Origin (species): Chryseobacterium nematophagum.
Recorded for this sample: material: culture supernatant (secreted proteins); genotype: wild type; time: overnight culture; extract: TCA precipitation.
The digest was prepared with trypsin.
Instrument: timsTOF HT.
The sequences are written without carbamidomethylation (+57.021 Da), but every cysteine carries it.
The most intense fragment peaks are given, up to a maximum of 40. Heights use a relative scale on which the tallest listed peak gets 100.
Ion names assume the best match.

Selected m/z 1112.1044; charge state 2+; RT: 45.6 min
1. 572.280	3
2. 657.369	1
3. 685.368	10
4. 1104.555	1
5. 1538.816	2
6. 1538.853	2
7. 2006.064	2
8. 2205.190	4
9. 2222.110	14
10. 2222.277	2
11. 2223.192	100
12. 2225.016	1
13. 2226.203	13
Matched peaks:
  1538.82 y16
  572.28 b5
  685.37 b6
  2006.06 b20
  657.37 a6
  2223.19 precursor
Match: TLYGHIPLASGHGAVVGFDLAK
Estimated confidence: tentative, 60%